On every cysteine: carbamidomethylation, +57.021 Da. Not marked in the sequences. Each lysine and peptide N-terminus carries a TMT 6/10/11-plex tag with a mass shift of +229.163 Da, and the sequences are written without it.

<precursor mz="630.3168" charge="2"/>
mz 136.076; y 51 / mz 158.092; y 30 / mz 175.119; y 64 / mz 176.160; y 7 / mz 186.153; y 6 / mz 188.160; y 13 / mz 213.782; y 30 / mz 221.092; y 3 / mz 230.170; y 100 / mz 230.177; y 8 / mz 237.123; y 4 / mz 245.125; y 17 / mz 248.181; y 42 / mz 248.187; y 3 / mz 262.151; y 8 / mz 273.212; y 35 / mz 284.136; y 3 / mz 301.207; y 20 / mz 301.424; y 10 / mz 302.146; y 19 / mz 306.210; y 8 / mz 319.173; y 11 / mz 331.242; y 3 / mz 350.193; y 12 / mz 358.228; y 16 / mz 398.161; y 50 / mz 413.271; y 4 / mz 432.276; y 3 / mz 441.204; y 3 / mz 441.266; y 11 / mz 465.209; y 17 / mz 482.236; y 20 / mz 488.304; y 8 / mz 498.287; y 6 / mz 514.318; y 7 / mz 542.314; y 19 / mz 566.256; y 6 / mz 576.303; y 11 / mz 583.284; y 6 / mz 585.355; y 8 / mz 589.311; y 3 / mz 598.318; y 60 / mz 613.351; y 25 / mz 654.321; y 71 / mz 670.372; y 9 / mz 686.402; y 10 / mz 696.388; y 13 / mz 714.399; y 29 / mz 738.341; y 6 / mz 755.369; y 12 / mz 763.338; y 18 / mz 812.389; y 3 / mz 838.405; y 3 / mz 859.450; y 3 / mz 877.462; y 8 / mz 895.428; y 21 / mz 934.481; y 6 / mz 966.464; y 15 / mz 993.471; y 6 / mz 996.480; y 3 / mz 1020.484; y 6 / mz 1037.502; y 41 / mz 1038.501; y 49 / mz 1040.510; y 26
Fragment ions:
* 175.119 = y1 +R
* 262.151 = y2 +S
* 319.173 = y3 +G
* 482.236 = y4 +Y
* 583.284 = y5 +T
* 654.321 = y6 +A
* 755.369 = y7 +T
* 301.207 = b1 +A
* 358.228 = b2 +G
* 158.092 = y1-NH3
* 245.125 = y2-NH3
* 302.146 = y3-NH3
* 465.209 = y4-NH3
* 566.256 = y5-NH3
* 738.341 = y7-NH3
* 838.405 = y8-CH4SO
* 895.428 = y9-CH4SO
* 441.266 = b3-CH4SO
* 542.314 = b4-CH4SO
* 613.351 = b5-CH4SO
* 714.399 = b6-CH4SO
* 877.462 = b7-CH4SO
* 934.481 = b8-CH4SO
* 273.212 = a1
* 598.318 = precursor-CH4SO++
* 136.076 = Y immonium
* 230.170 = intact tag
Assignment: AGM[Oxidation]TATYGSR
Posterior probability: 99%
Mods: oxidation on M3
Molecular formula: C49[13C]4H87N14[15N]O18S
Theoretical neutral mass: 1258.6179 Da
Precursor error: +0.9 ppm
Explained intensity: 60%
Bonds covered: 9 of 9
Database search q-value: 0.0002
Protein match: Plakophilin-2 (Pkp2, Q9CQ73)
Location: 113-122
Taxon: Mus musculus
Measured neutral mass: 1258.619 Da
Order taken from the database: none

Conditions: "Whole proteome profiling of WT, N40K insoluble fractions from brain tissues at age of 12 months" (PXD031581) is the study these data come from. Organism of origin: Mus musculus. The sample: run type: fraction series; material: hippocampus; time: 12 months of age; extract: RIPA-insoluble fraction (8 M urea, 2% SDS); tmt mix: wild type and N40K transgenic; fraction: 30. The peptides come from proteins digested with trypsin. Fragmentation was carried out by HCD, with Q Exactive HF as the instrument.